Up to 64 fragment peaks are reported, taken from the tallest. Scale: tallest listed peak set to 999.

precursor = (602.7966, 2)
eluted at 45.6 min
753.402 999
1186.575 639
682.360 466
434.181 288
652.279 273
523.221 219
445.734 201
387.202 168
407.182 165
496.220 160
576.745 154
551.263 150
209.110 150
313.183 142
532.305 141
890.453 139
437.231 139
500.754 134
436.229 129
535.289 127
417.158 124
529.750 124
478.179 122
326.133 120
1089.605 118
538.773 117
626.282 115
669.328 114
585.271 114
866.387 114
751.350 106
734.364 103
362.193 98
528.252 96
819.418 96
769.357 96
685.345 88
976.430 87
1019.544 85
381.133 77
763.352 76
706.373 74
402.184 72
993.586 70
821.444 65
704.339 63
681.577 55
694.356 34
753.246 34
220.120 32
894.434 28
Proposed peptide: EGQHAFVNFR (99%)
Explained intensity: 43%
Cleavages seen: 5 of 9
Source protein: Protein YceI (yceI, P0A8X3)
Location: 30-39
Protein's organism: Escherichia coli
Measured neutral mass: 1203.579 Da
Residues the ladder does not order: E1-Q3, N8-R10
Explained peaks:
753.402 999 y6
1186.575 639 unknown
682.360 466 y5
434.181 288 b4-H2O
652.279 273 b6-H2O
523.221 219 b5
445.734 201 y7^2+
387.202 168 unknown
407.182 165 unknown
496.220 160 unknown
576.745 154 unknown
551.263 150 unknown
209.110 150 unknown
313.183 142 unknown
532.305 141 unknown
890.453 139 y7
437.231 139 unknown
500.754 134 unknown
436.229 129 y3
535.289 127 y4
417.158 124 unknown
529.750 124 y9-NH3^2+
478.179 122 unknown
326.133 120 unknown
1089.605 118 unknown
538.773 117 unknown
626.282 115 unknown
669.328 114 unknown
585.271 114 unknown
866.387 114 b8-NH3
751.350 106 b7-H2O
734.364 103 unknown
362.193 98 unknown
528.252 96 unknown
819.418 96 unknown
769.357 96 b7
685.345 88 unknown
976.430 87 unknown
1019.544 85 unknown
381.133 77 unknown
763.352 76 unknown
706.373 74 unknown
402.184 72 unknown
993.586 70 unknown
821.444 65 unknown
704.339 63 unknown
681.577 55 unknown
694.356 34 unknown
753.246 34 unknown
220.120 32 unknown
894.434 28 unknown

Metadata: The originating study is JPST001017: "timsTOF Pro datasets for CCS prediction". Biological source: Escherichia coli. Tryptic digest of E. coli proteins, SCX StageTip fractionation, LC-MS/MS on timsTOF Pro with trapped ion mobility. Sample details: run type: fraction series; extract: tryptic digest, SCX StageTip fractionation; fraction: SCX fraction 1. Digestion of the proteins employed trypsin. Acquisition instrument: timsTOF Pro.